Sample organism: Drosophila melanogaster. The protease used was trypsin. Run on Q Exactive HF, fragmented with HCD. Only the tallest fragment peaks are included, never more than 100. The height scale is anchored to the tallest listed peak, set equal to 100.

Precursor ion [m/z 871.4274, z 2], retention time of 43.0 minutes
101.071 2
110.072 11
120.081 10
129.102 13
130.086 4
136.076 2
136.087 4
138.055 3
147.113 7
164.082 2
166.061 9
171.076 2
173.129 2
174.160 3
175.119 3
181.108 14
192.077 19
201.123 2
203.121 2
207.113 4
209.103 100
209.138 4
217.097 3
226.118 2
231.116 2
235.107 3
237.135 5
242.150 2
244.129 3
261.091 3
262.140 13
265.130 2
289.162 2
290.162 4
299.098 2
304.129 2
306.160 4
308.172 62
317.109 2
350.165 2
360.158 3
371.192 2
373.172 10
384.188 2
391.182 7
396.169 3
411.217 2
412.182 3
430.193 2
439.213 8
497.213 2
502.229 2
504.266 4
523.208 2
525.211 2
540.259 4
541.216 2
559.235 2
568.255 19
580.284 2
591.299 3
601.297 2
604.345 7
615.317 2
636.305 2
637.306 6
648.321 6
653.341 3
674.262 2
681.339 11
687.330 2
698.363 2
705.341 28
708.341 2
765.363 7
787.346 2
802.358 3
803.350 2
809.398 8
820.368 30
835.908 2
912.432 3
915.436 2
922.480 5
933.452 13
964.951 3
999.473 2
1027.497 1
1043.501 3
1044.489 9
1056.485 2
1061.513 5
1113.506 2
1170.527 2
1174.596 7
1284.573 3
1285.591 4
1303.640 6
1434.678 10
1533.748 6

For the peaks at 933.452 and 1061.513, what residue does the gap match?
Peak-to-peak difference 128.061; matches glutamine (Q), residue mass 128.059.

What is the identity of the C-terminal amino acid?
Lysine, written K.

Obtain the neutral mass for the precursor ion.
1740.840 Da, calculated as (m/z − 1.00728) × 2.

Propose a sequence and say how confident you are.
1. AHVMEIQLN[Deamidated]GGSIEDK (0.99)

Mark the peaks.
101.07 imm Q
110.07 imm H
129.10 y1-H2O
130.09 y1-NH3
147.11 y1
173.13 internal-SI-CO
181.11 a2
201.12 internal-SI
203.12 internal-VM-CO
209.10 b2
209.14 internal-HV-CO
231.12 internal-VM
237.14 internal-HV
242.15 internal-IQ
244.13 y2-H2O
261.09 internal-ME
262.14 y2
290.16 b3-H2O
308.17 b3
317.11 internal-N[Deamidated]GGS
360.16 internal-VME
371.19 internal-EIQ
373.17 y3-H2O
391.18 y3
411.22 a4
439.21 b4
504.27 y4
540.26 a5
568.26 b5
591.30 y5
648.32 y6
653.34 a6
681.34 b6
687.33 y7-H2O
705.34 y7
802.36 y8-H2O
809.40 b7
820.37 y8
835.91 y15^2+
915.44 y9-H2O
922.48 b8
933.45 y9
1043.50 y10-H2O
1044.49 y10-NH3
1061.51 y10
1174.60 y11
1303.64 y12
1434.68 y13
1533.75 y14

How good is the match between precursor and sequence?
The deviation from the calculated m/z of 871.4249 is +2.9 ppm.

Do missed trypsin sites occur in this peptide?
None.

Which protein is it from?
Large ribosomal subunit protein uL3 (RpL3, O16797), residues 178 to 193 (shared; other genes: 2).